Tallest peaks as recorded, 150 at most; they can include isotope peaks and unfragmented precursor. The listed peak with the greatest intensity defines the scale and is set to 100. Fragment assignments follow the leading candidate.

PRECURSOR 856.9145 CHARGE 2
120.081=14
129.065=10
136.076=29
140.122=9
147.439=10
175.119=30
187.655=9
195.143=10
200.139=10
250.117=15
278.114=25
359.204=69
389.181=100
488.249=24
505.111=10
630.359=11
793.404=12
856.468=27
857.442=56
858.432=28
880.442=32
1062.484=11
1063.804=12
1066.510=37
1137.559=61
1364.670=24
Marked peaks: 175.119 y1 +R, 359.204 y3 +PS, 630.359 y6 +SAI, 880.442 y8 +SY, 1066.510 y9 +E[+57.0215], 1137.559 y10 +A, 1364.670 y12 +NL, 278.114 b2 +NY, 250.117 a2, 136.076 imm Y
Top candidate: NYANLAE[+57.0215]SYSAIPSR, high, 90%
Modified residues: carbamidomethylation on E7
Neutral mass: 1711.814 Da
Order not shown by the fragments: N1-Y2, N4-L5, S8-Y9, S10-I12, P13-S14

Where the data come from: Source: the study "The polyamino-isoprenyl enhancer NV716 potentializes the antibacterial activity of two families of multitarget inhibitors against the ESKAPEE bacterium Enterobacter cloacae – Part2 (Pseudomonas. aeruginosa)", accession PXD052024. The sample was obtained from Pseudomonas aeruginosa BWHPSA046. Recorded for this sample: strain: PAO1; material: total cell lysate; extract: streptavidin enrichment of desthiobiotin-clicked proteins. Digestion enzyme: trypsin. Spectra were acquired on Q Exactive Plus. Peaks come from MaxQuant's processed lists, in which most multiply charged fragments are given as 1+.